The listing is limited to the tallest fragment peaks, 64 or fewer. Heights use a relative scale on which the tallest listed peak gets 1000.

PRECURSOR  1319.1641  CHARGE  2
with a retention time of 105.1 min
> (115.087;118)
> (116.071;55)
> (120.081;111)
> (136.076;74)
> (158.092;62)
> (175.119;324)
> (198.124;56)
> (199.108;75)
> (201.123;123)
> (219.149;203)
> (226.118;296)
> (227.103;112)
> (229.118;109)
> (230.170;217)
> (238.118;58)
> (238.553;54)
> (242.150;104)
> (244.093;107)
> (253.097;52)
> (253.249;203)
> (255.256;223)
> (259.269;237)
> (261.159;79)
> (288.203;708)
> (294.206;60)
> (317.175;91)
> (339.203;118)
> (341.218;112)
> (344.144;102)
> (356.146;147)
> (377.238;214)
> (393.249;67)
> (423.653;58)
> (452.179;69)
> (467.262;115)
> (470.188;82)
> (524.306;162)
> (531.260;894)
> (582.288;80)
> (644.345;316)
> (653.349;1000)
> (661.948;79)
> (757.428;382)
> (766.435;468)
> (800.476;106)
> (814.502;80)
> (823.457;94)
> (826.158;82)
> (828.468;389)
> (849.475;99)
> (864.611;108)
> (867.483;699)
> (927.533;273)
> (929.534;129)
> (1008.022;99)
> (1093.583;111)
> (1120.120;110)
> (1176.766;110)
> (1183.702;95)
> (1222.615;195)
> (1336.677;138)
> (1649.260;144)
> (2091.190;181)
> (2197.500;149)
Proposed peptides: {"[TMT6plex]-FFEITPEENPQLQDLDIFVN": 0.85}
Monoisotopic mass: 2636.3213 Da; Precursor error: -2.9 ppm; Species: Pisum sativum; Observed mass: 2636.314 Da
Peak annotations:
imm F 120.081
whole tag 230.170
int. PQL 339.203
int. DLD 344.144
int. PEE 356.146
b1+ 377.238
int. PQLQ 467.262
int. PEEN 470.188
b2+ 524.306
int. PQLQD 582.288
b3+ 653.349
b4+ 766.435
b5-H2O+ 849.475
b5+ 867.483
b7+ 1093.583
b8+ 1222.615
b9+ 1336.677

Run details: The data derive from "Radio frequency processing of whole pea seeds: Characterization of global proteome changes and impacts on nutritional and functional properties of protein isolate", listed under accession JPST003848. The sample material stems from Lathyrus oleraceus subsp. oleraceus. The sample: material: seed protein isolate. Proteolytic enzyme: trypsin. The mass spectrometer was Q Exactive.